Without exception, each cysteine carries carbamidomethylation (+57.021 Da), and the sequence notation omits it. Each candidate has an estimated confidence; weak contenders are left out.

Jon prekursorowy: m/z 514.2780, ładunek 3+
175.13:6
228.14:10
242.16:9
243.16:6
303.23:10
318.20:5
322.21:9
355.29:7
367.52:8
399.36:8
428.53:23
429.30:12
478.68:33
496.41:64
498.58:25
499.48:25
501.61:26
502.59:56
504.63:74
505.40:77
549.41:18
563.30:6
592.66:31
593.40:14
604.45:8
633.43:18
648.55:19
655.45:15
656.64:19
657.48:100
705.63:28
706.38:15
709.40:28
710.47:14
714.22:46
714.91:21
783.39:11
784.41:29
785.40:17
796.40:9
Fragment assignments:
  657.48 y11++
  505.40 y4
  714.22 y12++
  592.66 y10++
  549.41 y9++
  633.43 y5
  228.14 b2
Peptide: LNESTFDTQITK[Label:13C(6)15N(2)]K[Label:13C(6)15N(2)]
Confidence: very high, 99%
Mods: a heavy SILAC label on K12 and a heavy SILAC label on K13
From protein: DNA-dependent protein kinase catalytic subunit (PRKDC, P78527)
Protein positions: 1858-1870
Protein's organism: Homo sapiens
Precursor neutral mass: 1539.812 Da
Order taken from the database: T5-T8, I10-K13

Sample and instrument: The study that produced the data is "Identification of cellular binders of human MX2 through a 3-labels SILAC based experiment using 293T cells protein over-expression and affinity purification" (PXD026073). The biological source of the sample is Homo sapiens. Cleavage enzyme: trypsin. The peptides were measured on LTQ Orbitrap Velos. Fragment m/z values are accurate only to about 0.5.